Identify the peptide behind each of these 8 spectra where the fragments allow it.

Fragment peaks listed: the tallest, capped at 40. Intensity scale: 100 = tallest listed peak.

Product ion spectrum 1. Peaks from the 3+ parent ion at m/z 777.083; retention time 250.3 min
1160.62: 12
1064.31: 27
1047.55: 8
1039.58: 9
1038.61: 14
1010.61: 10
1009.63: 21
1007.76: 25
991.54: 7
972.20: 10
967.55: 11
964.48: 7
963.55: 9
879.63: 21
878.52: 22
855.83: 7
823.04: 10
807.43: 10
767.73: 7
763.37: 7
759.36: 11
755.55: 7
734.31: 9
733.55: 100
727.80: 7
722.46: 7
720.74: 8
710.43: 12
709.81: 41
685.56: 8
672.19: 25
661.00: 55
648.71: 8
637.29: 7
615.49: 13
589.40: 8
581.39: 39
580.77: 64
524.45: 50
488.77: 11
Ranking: {"[TMT6plex]-MSASQLEALC[Carbamidomethyl]PQVINAALAL": "good"}
Fragment assignments: [(488.77, "b7++"), (524.45, "b8++"), (580.77, "b9++"), (661.00, "b10++"), (685.56, "y7"), (709.81, "b11++"), (823.04, "b13++"), (972.20, "b16++"), (1007.76, "b17++"), (1009.63, "y10"), (1010.61, "y10 13C"), (1047.55, "b8"), (1064.31, "b18++"), (1160.62, "b9")]

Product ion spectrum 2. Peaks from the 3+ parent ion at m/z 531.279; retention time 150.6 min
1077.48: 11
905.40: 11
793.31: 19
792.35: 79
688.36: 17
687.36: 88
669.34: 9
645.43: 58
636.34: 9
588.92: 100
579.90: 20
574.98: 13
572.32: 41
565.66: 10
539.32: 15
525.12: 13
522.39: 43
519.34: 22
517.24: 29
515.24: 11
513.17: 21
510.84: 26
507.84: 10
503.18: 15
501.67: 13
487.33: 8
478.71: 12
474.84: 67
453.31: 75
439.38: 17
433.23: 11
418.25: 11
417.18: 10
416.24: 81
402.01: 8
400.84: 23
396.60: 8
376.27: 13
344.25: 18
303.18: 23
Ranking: {"[TMT6plex]-FQN[Deamidated]GDIDGVLQR": "good"}
Fragment assignments: [(303.18, "y2"), (344.25, "y6++"), (400.84, "y7++"), (416.24, "y3"), (417.18, "y3 13C"), (453.31, "b6++"), (510.84, "b7++"), (515.24, "y4"), (539.32, "b8++"), (572.32, "y5"), (579.90, "b9-H2O++"), (588.92, "b9++"), (636.34, "b10-H2O++"), (645.43, "b10++"), (669.34, "y6-H2O"), (687.36, "y6"), (688.36, "y6 13C"), (792.35, "b5"), (793.31, "b5 13C"), (905.40, "b6"), (1077.48, "b8")]

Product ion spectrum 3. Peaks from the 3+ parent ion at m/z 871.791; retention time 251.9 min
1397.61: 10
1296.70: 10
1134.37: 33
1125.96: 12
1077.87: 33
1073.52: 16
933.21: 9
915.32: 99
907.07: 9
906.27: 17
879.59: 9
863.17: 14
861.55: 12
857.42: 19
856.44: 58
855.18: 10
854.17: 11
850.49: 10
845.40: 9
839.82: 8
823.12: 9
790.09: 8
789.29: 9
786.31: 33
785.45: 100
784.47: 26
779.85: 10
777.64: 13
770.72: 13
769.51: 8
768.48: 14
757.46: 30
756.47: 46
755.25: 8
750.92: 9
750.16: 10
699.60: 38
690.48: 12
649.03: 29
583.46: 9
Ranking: {"[TMT6plex]-ALNVEPDGTGLTC[Carbamidomethyl]SLAPN[Deamidated]ILSQL": "tentative"}
Fragment assignments: [(649.03, "b11++"), (690.48, "b12-H2O++"), (699.60, "b12++"), (756.47, "b5"), (768.48, "y7-NH3"), (769.51, "y7-NH3 13C"), (779.85, "b13++"), (785.45, "y7"), (786.31, "y7 13C"), (823.12, "b14++"), (856.44, "y8"), (857.42, "y8 13C"), (879.59, "b15++"), (915.32, "b16++"), (1077.87, "b19++"), (1134.37, "b20++"), (1296.70, "b11"), (1397.61, "b12")]

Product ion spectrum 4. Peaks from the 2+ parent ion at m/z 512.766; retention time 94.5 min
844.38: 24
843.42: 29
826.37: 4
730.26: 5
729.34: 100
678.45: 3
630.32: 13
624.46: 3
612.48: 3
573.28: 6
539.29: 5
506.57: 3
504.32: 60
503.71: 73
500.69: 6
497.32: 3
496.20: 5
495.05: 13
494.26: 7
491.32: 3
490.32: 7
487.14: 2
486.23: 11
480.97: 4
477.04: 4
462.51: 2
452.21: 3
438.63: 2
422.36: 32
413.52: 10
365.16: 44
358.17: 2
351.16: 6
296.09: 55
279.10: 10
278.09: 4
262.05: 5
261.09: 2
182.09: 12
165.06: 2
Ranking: {"[TMT6plex]-GAQSGVNY": "firm"}
Fragment assignments: [(165.06, "y1-NH3"), (182.09, "y1"), (278.09, "y2-H2O"), (279.10, "y2-NH3"), (296.09, "y2"), (358.17, "b2"), (452.21, "y4"), (486.23, "b3"), (487.14, "b3 13C"), (503.71, "prec-H2O++"), (539.29, "y5"), (573.28, "b4"), (630.32, "b5"), (729.34, "b6"), (730.26, "b6 13C"), (826.37, "b7-NH3"), (843.42, "b7")]

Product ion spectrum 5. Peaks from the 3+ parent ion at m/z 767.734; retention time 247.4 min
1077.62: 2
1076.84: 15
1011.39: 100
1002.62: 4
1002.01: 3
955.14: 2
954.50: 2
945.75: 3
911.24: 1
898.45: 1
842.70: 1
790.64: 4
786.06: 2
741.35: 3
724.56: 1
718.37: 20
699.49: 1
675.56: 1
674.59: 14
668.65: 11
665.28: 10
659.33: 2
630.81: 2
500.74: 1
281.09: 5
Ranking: {"[TMT6plex]-GLTLSWIGDGNNILHSIMM": "tentative"}
Fragment assignments: [(281.09, "y2"), (945.75, "b16-H2O++"), (1002.01, "b17-H2O++"), (1011.39, "b17++"), (1076.84, "b18++")]

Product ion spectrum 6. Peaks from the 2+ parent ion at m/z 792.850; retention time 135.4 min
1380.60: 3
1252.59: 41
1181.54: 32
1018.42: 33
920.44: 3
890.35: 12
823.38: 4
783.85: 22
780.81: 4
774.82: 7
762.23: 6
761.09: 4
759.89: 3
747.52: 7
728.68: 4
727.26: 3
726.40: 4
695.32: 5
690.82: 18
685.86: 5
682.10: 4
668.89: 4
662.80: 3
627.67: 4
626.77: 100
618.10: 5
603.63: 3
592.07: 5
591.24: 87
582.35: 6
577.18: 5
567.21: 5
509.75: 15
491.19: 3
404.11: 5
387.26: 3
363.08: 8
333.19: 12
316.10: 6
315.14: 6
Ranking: {"[TMT6plex]-C[Carbamidomethyl]QDEQQYAQW": "firm"}
Fragment assignments: [(315.14, "y2-H2O"), (333.19, "y2"), (387.26, "y3-NH3"), (404.11, "y3"), (567.21, "y4"), (695.32, "y5"), (762.23, "b4"), (783.85, "prec-H2O++"), (823.38, "y6"), (890.35, "b5"), (1018.42, "b6"), (1181.54, "b7"), (1252.59, "b8"), (1380.60, "b9")]

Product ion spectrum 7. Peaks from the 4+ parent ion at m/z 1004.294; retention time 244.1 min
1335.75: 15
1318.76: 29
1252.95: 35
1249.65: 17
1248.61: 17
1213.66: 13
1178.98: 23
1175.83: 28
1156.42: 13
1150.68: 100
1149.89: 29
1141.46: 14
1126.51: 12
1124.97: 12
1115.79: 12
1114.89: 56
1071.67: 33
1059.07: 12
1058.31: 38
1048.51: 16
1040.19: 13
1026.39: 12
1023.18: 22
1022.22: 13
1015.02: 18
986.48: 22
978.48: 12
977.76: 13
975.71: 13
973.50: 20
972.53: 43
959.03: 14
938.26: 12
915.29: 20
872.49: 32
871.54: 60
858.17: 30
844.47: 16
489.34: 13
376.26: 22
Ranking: {"[TMT6plex]-ASFANEDGQVSPGSLLLAGAIAGM[Oxidation]PAASLVTPADVIK[TMT6plex] with an M+1 precursor": "tentative", "[TMT6plex]-ASFAN[Deamidated]EDGQVSPGSLLLAGAIAGM[Oxidation]PAASLVTPADVIK[TMT6plex]": "speculative", "[TMT6plex]-ASFANEDGQ[Deamidated]VSPGSLLLAGAIAGM[Oxidation]PAASLVTPADVIK[TMT6plex]": "speculative"}
Fragment assignments, assuming the first: [(376.26, "y1"), (489.34, "y2"), (858.17, "y15++"), (871.54, "y6"), (872.49, "y6 13C"), (972.53, "y7"), (973.50, "y7 13C"), (1058.31, "b20++"), (1071.67, "y8"), (1114.89, "b21++"), (1178.98, "b23++"), (1248.61, "b10"), (1335.75, "b11")]

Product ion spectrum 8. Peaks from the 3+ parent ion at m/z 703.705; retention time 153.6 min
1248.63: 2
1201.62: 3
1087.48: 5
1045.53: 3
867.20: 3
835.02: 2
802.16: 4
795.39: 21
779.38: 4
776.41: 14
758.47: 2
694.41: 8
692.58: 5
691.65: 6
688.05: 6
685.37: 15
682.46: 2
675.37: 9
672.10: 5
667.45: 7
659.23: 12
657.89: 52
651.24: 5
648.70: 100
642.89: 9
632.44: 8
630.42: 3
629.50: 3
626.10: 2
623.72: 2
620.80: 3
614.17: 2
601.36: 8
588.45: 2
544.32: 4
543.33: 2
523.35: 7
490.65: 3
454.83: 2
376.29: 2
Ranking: {"[TMT6plex]-GC[Carbamidomethyl]EVTPDVNISGQK[TMT6plex]F": "firm"}
Fragment assignments: [(454.83, "y6++"), (523.35, "y2"), (544.32, "b8++"), (601.36, "b9++"), (648.70, "b10-H2O++"), (657.89, "b10++"), (667.45, "y10++"), (675.37, "b4"), (776.41, "b5"), (795.39, "y5"), (1087.48, "b8"), (1201.62, "b9")]

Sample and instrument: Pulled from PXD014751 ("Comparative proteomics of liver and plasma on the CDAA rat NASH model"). Species: Rattus norvegicus. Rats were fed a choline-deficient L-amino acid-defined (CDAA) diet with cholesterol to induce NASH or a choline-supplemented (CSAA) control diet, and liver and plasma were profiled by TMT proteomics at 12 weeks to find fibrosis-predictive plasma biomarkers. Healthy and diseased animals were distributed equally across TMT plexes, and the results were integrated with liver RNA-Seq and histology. Sample details: strain: Han Wistar (RjHan:WI); time: 12 weeks on diet; diet: CDAA and CSAA animals mixed in one TMT plex. Peptides were produced with trypsin as the protease. Mass spectrometer Orbitrap Fusion Lumos, fragmentation CID. MS2 resolution: low (0.5 m/z tolerance).